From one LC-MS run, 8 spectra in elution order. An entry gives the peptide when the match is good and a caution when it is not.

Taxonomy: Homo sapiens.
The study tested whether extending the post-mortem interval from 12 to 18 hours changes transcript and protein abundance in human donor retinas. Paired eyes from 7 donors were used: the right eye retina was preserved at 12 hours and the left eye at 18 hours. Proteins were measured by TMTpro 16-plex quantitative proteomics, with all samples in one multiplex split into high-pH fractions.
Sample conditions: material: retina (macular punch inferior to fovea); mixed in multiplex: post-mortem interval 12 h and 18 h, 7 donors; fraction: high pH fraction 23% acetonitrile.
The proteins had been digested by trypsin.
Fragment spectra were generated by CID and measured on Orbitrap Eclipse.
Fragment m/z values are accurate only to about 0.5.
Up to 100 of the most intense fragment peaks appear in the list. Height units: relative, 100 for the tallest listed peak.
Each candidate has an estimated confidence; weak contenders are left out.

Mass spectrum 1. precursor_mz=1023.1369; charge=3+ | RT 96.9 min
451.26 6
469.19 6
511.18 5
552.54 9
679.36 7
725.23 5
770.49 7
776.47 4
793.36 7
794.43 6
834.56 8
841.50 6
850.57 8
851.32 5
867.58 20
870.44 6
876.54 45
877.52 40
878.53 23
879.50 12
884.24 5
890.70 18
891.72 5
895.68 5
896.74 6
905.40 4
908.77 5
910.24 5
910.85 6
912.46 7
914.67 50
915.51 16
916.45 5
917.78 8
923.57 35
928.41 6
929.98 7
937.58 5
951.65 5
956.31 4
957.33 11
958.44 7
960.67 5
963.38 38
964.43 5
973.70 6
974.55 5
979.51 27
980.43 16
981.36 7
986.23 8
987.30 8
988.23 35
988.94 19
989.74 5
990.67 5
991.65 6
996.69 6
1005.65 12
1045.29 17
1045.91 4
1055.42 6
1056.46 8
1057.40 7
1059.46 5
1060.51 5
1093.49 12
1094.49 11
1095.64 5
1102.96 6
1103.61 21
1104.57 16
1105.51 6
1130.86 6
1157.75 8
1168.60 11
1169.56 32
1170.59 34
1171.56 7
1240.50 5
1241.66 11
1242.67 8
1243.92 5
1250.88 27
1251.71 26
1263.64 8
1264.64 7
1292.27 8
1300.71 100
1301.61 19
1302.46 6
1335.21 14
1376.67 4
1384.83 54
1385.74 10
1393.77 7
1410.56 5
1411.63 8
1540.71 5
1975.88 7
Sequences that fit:
#1 [+304.2071]-VQDENNVC[+57.0215]FEC[+57.0215]GAFNPQWVSVTY (fairly high, 90%)
Modified residues: a TMTpro tag on the N-terminus, carbamidomethylation on C8 and carbamidomethylation on C11 | Protein match: ADP-ribosylation factor GTPase-activating protein 1 (ARFGAP1, Q8N6T3)
Labelled peaks: 469.19 y_4, 979.51 y_8, 1240.50 y_10, 776.47 b_4, 890.70 b_5, 1103.61 b_7, 552.54 b_7^2+, 1263.64 b_8, 1410.56 b_9, 850.57 b_11^2+, 914.67 b_13^2+, 988.23 b_14^2+, 1045.29 b_15^2+, 1157.75 b_17^2+, 1250.88 b_18^2+, 451.26 y_4-18, 1241.66 b_18-18^2+, 1093.49 y_9 or b_16^2+, 891.72 b_5 iso1, 980.43 y_8 iso1, 1104.57 b_7 iso1, 1264.64 b_8 iso1

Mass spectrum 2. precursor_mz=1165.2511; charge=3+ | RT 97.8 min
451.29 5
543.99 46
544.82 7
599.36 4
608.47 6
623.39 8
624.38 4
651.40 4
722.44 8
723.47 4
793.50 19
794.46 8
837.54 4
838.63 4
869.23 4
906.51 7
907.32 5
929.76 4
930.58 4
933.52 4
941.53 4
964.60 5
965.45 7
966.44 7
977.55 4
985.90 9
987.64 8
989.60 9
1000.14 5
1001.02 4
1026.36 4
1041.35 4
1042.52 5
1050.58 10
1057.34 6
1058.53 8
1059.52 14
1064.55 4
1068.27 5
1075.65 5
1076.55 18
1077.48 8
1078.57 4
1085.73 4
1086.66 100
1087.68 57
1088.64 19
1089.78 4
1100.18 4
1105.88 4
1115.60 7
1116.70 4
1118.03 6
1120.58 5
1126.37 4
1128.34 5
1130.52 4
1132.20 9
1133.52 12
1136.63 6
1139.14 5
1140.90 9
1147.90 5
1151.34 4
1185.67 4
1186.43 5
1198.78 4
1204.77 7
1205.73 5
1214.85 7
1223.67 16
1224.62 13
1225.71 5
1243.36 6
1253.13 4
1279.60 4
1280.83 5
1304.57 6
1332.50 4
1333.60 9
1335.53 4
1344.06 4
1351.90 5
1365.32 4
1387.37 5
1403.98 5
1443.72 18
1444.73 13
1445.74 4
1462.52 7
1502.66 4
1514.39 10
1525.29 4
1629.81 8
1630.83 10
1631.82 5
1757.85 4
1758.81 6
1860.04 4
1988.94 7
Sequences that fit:
#1 [+304.2071]-EEN[+0.9840]DLGLFGYWQTEEYQPPVAVDGK[+304.2071] (fairly high, 90%)
Modified residues: a TMTpro tag on the N-terminus, deamidation on N3 and a TMTpro tag on K25 | Protein match: DNA repair protein complementing XP-C cells (XPC, Q01831)
Labelled peaks: 451.29 y_1, 623.39 y_3, 722.44 y_4, 793.50 y_5, 989.60 y_7, 1086.66 y_8, 543.99 y_8^2+, 1214.85 y_9, 906.51 b_5, 1076.55 b_7, 1223.67 b_8, 1443.72 b_10, 1629.81 b_11, 1757.85 b_12, 1140.90 b_16^2+, 1253.13 b_18^2+, 1058.53 b_7-18, 985.90 b_14-18^2+ or b_14-17^2+, 624.38 y_3 iso1, 723.47 y_4 iso1, 794.46 y_5 iso1, 907.32 b_5 iso1, 1077.48 b_7 iso1, 1087.68 y_8 iso1, 1224.62 b_8 iso1, 1444.73 b_10 iso1

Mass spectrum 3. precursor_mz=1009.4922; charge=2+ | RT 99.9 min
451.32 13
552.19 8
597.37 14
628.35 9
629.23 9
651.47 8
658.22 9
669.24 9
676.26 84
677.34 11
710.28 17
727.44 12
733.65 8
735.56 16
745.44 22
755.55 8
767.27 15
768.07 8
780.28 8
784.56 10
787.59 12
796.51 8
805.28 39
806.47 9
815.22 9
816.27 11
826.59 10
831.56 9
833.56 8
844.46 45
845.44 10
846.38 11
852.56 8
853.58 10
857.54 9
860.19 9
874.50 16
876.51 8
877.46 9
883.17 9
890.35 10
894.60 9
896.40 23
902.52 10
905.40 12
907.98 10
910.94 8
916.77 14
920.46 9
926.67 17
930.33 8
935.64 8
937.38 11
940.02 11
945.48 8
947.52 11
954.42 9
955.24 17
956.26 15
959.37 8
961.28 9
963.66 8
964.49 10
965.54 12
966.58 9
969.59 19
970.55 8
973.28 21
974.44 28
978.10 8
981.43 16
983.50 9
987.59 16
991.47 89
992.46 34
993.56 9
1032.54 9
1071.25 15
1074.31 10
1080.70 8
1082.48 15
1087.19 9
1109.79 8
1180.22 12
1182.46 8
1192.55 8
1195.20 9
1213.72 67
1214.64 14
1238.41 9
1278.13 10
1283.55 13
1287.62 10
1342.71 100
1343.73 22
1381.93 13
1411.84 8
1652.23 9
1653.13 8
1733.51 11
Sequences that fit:
#1 [+304.2071]-FVAISDLYEPIDDGC[+57.0215] (low, 50%)
#2 something unlisted (low, 50%)
Labelled peaks: 676.26 y_6, 805.28 y_7, 1283.55 y_11, 735.56 b_4, 1213.72 b_8, 1342.71 b_9, 658.22 y_6-18, 1032.54 b_7-18, 677.34 y_6 iso1, 806.47 y_7 iso1, 1214.64 b_8 iso1, 1343.73 b_9 iso1

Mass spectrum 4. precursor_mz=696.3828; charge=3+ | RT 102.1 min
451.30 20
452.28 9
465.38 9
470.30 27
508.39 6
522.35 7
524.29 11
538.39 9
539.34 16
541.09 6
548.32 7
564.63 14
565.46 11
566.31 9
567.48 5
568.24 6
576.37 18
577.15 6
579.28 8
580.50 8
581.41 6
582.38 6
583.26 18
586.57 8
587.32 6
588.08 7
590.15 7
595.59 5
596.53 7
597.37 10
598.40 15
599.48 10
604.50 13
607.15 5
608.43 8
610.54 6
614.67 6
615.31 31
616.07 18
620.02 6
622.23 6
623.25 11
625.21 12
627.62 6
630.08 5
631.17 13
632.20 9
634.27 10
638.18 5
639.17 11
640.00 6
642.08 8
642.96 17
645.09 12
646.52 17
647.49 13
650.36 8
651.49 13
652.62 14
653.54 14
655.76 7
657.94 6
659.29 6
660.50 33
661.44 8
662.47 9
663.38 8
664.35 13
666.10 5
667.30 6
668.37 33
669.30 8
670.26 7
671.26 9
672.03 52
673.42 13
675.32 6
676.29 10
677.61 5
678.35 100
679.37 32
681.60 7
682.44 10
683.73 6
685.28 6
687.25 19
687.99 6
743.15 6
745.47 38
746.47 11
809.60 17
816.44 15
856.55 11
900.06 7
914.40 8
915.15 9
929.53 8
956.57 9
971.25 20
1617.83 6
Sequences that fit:
#1 [+304.2071]-EGPVEIQDGLFQPLLQ (fairly high, 90%)
Modified residues: a TMTpro tag on the N-terminus | Protein match: Rhodopsin kinase GRK1 (GRK1, Q15835)
Labelled peaks: 470.30 y_4, 598.40 y_5, 745.47 y_6, 816.44 b_5, 929.53 b_6, 615.31 b_9^2+, 672.03 b_10^2+, 1617.83 b_12, 809.60 b_12^2+, 914.40 b_14^2+, 971.25 b_15^2+, 746.47 y_6 iso1

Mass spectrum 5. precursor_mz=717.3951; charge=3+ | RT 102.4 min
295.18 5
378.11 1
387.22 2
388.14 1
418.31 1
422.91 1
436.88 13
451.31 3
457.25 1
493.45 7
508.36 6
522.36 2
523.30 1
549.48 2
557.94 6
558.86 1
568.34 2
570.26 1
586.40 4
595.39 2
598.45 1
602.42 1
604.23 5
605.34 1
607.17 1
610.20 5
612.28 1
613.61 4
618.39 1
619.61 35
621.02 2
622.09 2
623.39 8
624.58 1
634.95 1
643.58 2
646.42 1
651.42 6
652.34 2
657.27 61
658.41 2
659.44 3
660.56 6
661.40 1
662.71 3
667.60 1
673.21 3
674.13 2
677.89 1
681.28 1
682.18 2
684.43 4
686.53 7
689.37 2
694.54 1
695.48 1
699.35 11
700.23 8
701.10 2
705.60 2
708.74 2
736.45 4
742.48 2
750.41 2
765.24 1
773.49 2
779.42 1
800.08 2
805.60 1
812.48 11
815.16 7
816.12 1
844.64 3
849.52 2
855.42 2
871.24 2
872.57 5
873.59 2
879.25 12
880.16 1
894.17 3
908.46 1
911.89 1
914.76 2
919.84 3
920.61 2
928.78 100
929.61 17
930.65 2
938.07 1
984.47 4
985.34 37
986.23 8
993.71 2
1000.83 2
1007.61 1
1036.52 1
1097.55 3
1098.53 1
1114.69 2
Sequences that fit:
#1 [+304.2071]-LLQNVLEQEQEQVLY (fairly high, 90%)
Modified residues: a TMTpro tag on the N-terminus | Protein match: Nesprin-1 (SYNE1, Q8NF91)
Labelled peaks: 295.18 y_2, 522.36 y_4, 651.42 y_5, 659.44 b_3, 773.49 b_4, 872.57 b_5, 436.88 b_5^2+, 557.94 b_7^2+, 686.53 b_9^2+, 815.16 b_11^2+, 879.25 b_12^2+, 928.78 b_13^2+, 985.34 b_14^2+, 652.34 y_5 iso1, 873.59 b_5 iso1

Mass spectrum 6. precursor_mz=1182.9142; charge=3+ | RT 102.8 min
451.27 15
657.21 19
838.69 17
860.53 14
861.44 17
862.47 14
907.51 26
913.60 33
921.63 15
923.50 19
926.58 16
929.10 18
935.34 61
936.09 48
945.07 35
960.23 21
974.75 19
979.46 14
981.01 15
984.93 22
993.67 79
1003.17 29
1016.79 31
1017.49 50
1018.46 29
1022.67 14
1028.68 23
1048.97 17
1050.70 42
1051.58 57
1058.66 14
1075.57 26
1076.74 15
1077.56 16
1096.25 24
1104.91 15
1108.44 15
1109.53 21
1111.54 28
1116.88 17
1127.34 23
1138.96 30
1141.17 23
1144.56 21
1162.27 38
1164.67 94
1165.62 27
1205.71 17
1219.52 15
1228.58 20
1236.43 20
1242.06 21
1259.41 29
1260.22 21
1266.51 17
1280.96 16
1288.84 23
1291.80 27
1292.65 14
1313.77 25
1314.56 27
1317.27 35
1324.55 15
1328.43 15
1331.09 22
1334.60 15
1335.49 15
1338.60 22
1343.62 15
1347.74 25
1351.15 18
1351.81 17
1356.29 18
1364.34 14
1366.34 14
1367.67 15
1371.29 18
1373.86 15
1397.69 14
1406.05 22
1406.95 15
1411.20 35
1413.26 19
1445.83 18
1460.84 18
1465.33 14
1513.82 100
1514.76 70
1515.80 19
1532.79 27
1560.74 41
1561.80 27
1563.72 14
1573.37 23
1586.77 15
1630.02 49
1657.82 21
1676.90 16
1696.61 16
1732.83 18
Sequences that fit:
#1 [+304.2071]-AWIADVDEIQN[+0.9840]GDHYPC[+57.0215]LDDLEGLVAVGR as its M+1 isotope (low, 45%)
#2 something unlisted (low, 55%)
Labelled peaks: 913.60 y_9, 1028.68 y_10, 1513.82 y_14, 1676.90 y_15, 907.51 y_16^2+, 993.67 y_18^2+, 1050.70 y_19^2+, 1236.43 y_22^2+, 861.44 b_5, 1075.57 b_7, 1445.83 b_10, 1560.74 b_11, 1732.83 b_13, 935.34 b_14^2+, 1016.79 b_15^2+, 1317.27 b_20^2+, 1373.86 b_21^2+, 1657.82 b_27^2+, 1076.74 b_7 iso1, 1514.76 y_14 iso1, 1561.80 b_11 iso1

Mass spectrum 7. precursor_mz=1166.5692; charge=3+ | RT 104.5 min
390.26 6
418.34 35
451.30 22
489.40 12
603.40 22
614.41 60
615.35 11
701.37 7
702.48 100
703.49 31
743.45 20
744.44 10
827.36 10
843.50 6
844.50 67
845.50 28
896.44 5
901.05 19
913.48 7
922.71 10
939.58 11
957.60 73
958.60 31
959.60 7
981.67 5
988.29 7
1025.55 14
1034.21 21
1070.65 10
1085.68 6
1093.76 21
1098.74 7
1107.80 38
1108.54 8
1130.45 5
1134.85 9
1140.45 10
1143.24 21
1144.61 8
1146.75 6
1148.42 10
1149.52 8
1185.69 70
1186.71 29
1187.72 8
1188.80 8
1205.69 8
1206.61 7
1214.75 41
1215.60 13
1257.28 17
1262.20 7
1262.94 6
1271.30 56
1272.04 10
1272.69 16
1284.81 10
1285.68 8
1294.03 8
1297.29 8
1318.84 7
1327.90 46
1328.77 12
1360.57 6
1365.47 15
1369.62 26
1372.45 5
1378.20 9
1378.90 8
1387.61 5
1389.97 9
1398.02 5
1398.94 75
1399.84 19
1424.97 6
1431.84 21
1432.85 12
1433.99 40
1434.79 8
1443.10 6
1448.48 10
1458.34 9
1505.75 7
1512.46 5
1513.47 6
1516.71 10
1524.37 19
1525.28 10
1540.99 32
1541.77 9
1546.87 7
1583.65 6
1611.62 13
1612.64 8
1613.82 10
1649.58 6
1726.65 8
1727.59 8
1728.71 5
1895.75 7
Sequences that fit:
#1 [+304.2071]-IANVPNTEEDEHFC[+47.9847]DFVDILTEYK[+304.2071] (fairly high, 90%)
Modified residues: a TMTpro tag on the N-terminus, trioxidation on C14 and a TMTpro tag on K24 | Protein match: Rod cGMP-specific 3',5'-cyclic phosphodiesterase subunit alpha (PDE6A, P16499)
Labelled peaks: 451.30 y_1, 614.41 y_2, 743.45 y_3, 844.50 y_4, 957.60 y_5, 1070.65 y_6, 1185.69 y_7, 1284.81 y_8, 1431.84 y_9, 1546.87 y_10, 1398.94 y_20^2+, 1448.48 y_21^2+, 1540.99 y_23^2+, 418.34 b_1, 489.40 b_2, 603.40 b_3, 702.48 b_4, 913.48 b_6, 1272.69 b_9, 1387.61 b_10, 1516.71 b_11, 827.36 b_12^2+, 901.05 b_13^2+, 1034.21 b_15^2+, 1107.80 b_16^2+, 1214.75 b_18^2+, 1271.30 b_19^2+, 1327.90 b_20^2+, 1378.20 b_21^2+, 1524.37 b_23^2+, 939.58 y_5-18, 1205.69 b_18-18^2+, 1262.20 b_19-18^2+, 390.26 a_1, 615.35 y_2 iso1, 703.49 b_4 iso1, 744.44 y_3 iso1, 845.50 y_4 iso1, 958.60 y_5 iso1, 1186.71 y_7 iso1, 1285.68 y_8 iso1, 1432.85 y_9 iso1

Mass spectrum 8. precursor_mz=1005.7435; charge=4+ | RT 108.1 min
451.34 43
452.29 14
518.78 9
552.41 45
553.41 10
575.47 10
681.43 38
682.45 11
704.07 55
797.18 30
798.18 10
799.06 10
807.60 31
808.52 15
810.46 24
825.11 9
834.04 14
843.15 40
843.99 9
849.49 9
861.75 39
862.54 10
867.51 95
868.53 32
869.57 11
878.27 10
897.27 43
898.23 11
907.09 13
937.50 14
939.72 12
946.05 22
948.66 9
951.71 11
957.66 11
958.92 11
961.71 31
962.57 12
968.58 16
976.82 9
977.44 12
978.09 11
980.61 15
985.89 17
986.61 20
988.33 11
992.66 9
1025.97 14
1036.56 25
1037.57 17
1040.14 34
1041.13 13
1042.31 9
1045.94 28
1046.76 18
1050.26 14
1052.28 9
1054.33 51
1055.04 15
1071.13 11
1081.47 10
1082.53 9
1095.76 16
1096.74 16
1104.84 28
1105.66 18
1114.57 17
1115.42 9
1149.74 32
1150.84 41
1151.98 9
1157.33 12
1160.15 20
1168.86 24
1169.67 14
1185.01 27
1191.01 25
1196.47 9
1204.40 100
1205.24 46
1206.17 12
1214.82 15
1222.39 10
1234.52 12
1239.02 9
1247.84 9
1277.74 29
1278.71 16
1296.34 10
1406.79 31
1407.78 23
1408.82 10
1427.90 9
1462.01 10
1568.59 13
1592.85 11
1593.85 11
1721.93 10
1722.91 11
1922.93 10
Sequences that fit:
#1 [+304.2071]-FNLEEVLQEWEAEQGTQASN[+0.9840]GDASTLGEETK[+304.2071] (medium, 70%)
#2 something unlisted (very low, 30%)
Labelled peaks: 451.34 y_1, 552.41 y_2, 681.43 y_3, 810.46 y_4, 867.51 y_5, 980.61 y_6, 807.60 y_13^2+, 843.15 y_14^2+, 907.09 y_15^2+, 957.66 y_16^2+, 1050.26 y_18^2+, 1114.57 y_19^2+, 1214.82 y_21^2+, 937.50 b_5, 1036.56 b_6, 1149.74 b_7, 1277.74 b_8, 1406.79 b_9, 704.07 b_9^2+, 1592.85 b_10, 1721.93 b_11, 961.71 b_13^2+, 1054.33 b_15^2+, 1104.84 b_16^2+, 1204.40 b_18^2+, 1247.84 b_19^2+, 849.49 y_5-18, 1095.76 b_16-18^2+, 1296.34 b_20-18^2+, 1168.86 b_17^2+ or y_8, 553.41 y_2 iso1, 682.45 y_3 iso1, 868.53 y_5 iso1, 1037.57 b_6 iso1, 1278.71 b_8 iso1, 1407.78 b_9 iso1, 1593.85 b_10 iso1, 1722.91 b_11 iso1